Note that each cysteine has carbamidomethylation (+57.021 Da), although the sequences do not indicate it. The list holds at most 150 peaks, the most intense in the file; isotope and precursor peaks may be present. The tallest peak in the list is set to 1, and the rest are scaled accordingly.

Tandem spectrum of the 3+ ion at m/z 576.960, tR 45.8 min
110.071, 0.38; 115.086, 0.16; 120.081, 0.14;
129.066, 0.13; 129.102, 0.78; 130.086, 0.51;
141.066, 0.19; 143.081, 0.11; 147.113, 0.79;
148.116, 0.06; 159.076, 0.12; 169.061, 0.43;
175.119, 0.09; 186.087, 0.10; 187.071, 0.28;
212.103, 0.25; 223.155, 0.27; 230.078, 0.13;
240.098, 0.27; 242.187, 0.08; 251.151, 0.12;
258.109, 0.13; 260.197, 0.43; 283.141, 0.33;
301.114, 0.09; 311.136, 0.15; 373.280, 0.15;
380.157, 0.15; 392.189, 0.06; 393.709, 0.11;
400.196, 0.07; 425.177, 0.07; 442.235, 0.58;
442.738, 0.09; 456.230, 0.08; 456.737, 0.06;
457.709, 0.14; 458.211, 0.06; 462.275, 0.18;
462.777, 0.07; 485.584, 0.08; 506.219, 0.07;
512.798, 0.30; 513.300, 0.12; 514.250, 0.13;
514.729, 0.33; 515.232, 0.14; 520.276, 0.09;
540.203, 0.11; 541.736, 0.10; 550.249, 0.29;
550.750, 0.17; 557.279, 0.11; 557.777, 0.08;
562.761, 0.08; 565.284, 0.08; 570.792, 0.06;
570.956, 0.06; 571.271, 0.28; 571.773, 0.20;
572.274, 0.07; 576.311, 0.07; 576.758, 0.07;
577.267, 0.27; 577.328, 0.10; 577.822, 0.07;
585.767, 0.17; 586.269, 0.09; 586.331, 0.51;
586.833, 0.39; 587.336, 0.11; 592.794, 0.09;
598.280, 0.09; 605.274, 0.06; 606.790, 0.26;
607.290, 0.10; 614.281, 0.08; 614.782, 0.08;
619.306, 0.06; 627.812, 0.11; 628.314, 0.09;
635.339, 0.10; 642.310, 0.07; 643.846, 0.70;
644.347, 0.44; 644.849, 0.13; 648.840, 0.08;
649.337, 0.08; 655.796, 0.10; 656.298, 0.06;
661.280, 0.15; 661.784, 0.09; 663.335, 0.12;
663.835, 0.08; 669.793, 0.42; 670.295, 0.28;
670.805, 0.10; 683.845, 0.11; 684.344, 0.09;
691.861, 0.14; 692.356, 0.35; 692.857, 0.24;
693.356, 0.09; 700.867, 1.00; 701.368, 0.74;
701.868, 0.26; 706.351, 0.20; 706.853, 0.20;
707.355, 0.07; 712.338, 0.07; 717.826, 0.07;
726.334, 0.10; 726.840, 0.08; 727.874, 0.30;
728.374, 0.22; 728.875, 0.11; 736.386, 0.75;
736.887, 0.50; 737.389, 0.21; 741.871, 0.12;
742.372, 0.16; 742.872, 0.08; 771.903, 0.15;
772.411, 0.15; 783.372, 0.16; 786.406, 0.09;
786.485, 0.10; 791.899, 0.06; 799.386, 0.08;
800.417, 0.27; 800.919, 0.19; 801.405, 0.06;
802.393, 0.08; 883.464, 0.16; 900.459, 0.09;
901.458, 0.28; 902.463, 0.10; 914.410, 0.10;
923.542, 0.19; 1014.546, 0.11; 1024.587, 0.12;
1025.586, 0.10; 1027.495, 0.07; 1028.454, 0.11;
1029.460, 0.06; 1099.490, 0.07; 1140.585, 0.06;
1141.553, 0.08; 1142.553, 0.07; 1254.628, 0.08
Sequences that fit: {"EGAANDFTHRQEILK": "99%"}
Chemical formula: C74H117N23O25
Calculated mass: 1727.8591 Da
Backbone bonds with an ion: 14 of 14
Observed mass: 1727.858 Da
Peak annotations: 700.867 is y11(2+), 147.113 is y1, 129.102 is y1-H2O, 736.386 is y12(2+), 701.368 is y11(2+)+i, 643.846 is y10(2+), 130.086 is y1-NH3, 586.331 is y9(2+), 736.887 is y12(2+)+i, 644.347 is y10(2+)+i, 169.061 is b2-H2O, 260.197 is y2, 669.793 is b12-H2O(2+), 586.833 is y9(2+)+i, 110.071 is immonium H, 692.356 is y11-NH3(2+), 727.874 is y12-NH3(2+), 512.798 is y8(2+), 550.249 is b10(2+), 187.071 is b2, 670.295 is b12-H2O(2+)+i, 240.098 is b3-H2O, 800.417 is y14(2+), 701.868 is y11(2+)+2i, 692.857 is y11-NH3(2+)+i, 728.374 is y12-NH3(2+)+i, 737.389 is y12(2+)+2i, 923.542 is y7, 800.919 is y14(2+)+i, 462.275 is y7(2+), 550.750 is b10(2+)+i, 783.372 is b14-NH3(2+), 115.086 is internal AA-CO, 311.136 is b4-H2O, 772.411 is y13(2+)+i, 771.903 is y13(2+), 373.280 is y3, 120.081 is immonium F, 691.861 is y11-H2O(2+), 230.078 is internal ND, 129.066 is internal GA, 644.849 is y10(2+)+2i, 258.109 is b3, 513.300 is y8(2+)+i, 159.076 is a2, 1024.587 is y8, 143.081 is internal AA, 587.336 is y9(2+)+2i, 540.203 is b6-H2O, 728.875 is y12-NH3(2+)+2i, 1025.586 is y8+i, 786.485 is y6, 726.334 is b13-H2O(2+), 541.736 is b10-NH3(2+), 635.339 is y10-NH3(2+), 186.087 is internal AN, 301.114 is internal AND, 693.356 is y11-NH3(2+)+2i, 614.782 is b11(2+)+i, 242.187 is y2-H2O, 614.281 is b11(2+), 726.840 is b13-H2O(2+)+i, 462.777 is y7(2+)+i, 1099.490 is b10, 425.177 is b5-H2O, 148.116 is y1+i, 605.274 is b11-H2O(2+), 570.956 is parent-H2O(3+)

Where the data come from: Digest: trypsin. Spectra were acquired by HCD fragmentation; the instrument was Orbitrap Exploris 480.